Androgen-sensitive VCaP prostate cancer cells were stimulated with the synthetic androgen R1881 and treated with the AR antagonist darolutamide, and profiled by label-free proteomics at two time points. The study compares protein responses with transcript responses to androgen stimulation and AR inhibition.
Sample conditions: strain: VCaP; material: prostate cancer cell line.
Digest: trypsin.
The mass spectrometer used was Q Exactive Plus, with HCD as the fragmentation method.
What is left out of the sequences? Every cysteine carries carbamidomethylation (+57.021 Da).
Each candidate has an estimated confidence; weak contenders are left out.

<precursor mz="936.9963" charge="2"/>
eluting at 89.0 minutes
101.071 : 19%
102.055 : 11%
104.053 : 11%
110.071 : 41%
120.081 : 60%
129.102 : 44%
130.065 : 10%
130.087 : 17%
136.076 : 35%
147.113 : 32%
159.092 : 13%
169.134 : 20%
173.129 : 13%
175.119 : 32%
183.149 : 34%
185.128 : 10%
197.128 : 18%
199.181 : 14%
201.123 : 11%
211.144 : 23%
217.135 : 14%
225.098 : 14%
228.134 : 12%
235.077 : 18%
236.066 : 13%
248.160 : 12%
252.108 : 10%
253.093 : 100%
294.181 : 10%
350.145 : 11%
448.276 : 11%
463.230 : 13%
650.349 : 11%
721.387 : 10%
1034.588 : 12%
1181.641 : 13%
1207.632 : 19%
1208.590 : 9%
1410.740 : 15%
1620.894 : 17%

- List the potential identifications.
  {"DHPITQFSLLAMASLTK": "99%"}

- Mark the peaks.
  147.113 y1 | 248.160 y2 | 448.276 y4 | 650.349 y6 | 721.387 y7 | 1034.588 y10 | 1620.894 y15 | 253.093 b2 | 350.145 b3 | 463.230 b4 | 129.102 y1-H2O | 130.087 y1-NH3 | 225.098 a2 | 173.129 internal SL-CO | 183.149 internal PI-CO | 185.128 internal LA | 201.123 internal SL | 211.144 internal PI | 101.071 immonium Q | 104.053 immonium M | 110.071 immonium H | 120.081 immonium F

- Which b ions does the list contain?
  b2, b3 and b4.

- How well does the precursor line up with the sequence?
  The deviation from the calculated m/z of 936.9980 is -1.9 ppm.

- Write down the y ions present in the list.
  y1, y2, y4, y6, y7, y10 and y15.

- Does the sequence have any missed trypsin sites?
  No missed cleavages.